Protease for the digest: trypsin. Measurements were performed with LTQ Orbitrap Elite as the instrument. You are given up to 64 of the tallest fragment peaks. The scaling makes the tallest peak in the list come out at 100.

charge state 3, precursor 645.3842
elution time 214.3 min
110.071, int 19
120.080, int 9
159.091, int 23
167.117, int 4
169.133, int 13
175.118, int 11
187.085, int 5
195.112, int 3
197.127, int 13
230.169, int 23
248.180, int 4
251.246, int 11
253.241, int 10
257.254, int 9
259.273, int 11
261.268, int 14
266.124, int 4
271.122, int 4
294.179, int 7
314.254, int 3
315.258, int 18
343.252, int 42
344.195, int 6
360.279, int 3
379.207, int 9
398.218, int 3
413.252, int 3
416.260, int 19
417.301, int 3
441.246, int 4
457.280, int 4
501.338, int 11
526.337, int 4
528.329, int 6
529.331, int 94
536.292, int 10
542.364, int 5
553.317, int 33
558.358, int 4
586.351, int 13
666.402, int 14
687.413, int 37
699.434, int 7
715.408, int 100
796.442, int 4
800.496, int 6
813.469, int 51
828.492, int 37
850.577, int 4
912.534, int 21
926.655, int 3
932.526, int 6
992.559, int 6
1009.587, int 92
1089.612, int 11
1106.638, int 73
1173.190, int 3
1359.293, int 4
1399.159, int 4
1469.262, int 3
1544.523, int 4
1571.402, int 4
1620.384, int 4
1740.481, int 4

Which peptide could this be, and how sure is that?
[+229.1629]-IWWIPPVFLHGALR [confident]

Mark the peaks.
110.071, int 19 [H immonium]
120.080, int 9 [F immonium]
159.091, int 23 [W immonium]
167.117, int 4 [int(PP-CO)]
169.133, int 13 [int(PV-CO)]
175.118, int 11 [y1]
187.085, int 5 [unassigned]
195.112, int 3 [int(PP)]
197.127, int 13 [int(PV)]
230.169, int 23 [intact tag]
248.180, int 4 [unassigned]
251.246, int 11 [unassigned]
253.241, int 10 [unassigned]
257.254, int 9 [unassigned]
259.273, int 11 [unassigned]
261.268, int 14 [unassigned]
266.124, int 4 [int(HGA)]
271.122, int 4 [unassigned]
294.179, int 7 [int(PPV)]
314.254, int 3 [unassigned]
315.258, int 18 [a1]
343.252, int 42 [b1]
344.195, int 6 [int(PVF)]
360.279, int 3 [unassigned]
379.207, int 9 [int(LHGA)]
398.218, int 3 [int(FLH)]
413.252, int 3 [unassigned]
416.260, int 19 [y4]
417.301, int 3 [unassigned]
441.246, int 4 [int(PPVF)]
457.280, int 4 [int(PVFL)]
501.338, int 11 [a2]
526.337, int 4 [unassigned]
528.329, int 6 [unassigned]
529.331, int 94 [b2]
536.292, int 10 [y5-NH3]
542.364, int 5 [unassigned]
553.317, int 33 [y5]
558.358, int 4 [unassigned]
586.351, int 13 [unassigned]
666.402, int 14 [y6]
687.413, int 37 [a3]
699.434, int 7 [unassigned]
715.408, int 100 [b3]
796.442, int 4 [y13 2+]
800.496, int 6 [a4]
813.469, int 51 [y7]
828.492, int 37 [b4]
850.577, int 4 [unassigned]
912.534, int 21 [y8]
926.655, int 3 [unassigned]
932.526, int 6 [unassigned]
992.559, int 6 [y9-NH3]
1009.587, int 92 [y9]
1089.612, int 11 [y10-NH3]
1106.638, int 73 [y10]
1173.190, int 3 [unassigned]
1359.293, int 4 [unassigned]
1399.159, int 4 [unassigned]
1469.262, int 3 [unassigned]
1544.523, int 4 [unassigned]
1571.402, int 4 [unassigned]
1620.384, int 4 [unassigned]
1740.481, int 4 [unassigned]